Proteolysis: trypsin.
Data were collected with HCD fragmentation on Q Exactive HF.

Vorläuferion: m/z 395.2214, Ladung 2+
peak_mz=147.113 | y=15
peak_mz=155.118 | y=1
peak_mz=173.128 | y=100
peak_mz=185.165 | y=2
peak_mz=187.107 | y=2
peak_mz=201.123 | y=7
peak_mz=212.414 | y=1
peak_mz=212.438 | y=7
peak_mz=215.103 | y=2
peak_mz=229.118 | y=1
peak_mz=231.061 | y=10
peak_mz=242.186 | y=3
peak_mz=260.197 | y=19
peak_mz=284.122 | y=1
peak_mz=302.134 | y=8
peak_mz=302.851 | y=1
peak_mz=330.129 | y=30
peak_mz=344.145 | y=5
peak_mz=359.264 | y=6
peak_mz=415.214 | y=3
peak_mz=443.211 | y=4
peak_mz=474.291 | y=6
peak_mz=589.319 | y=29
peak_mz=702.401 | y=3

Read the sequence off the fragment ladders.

The precursor is at m/z 395.2214, its charge is 2+, and its neutral mass is 788.428 Da.

The y-ion series, read from the C-terminus, with a start of 19.018 (water plus a proton):
y1 147.113: +128.095 = K
y2 260.197: +113.084 = L/I
y3 359.264: +99.067 = V
y4 474.291: +115.027 = D
y5 589.319: +115.028 = D
y6 702.401: +113.082 = L/I
Last y ion to MH+: 87.03 = S

SLDDVIK, calculated mass 788.428 Da, is the peptide that was matched. These steps cannot tell L from I.

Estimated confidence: 99%
Fragment assignments:
147.113,y1
173.128,a2
187.107,internal DV-CO
201.123,b2
215.103,internal DV
229.118,internal LD
231.061,internal DD
242.186,y2-H2O
260.197,y2
330.129,internal DDV
344.145,internal LDD
359.264,y3
443.211,internal LDDV
474.291,y4
589.319,y5
702.401,y6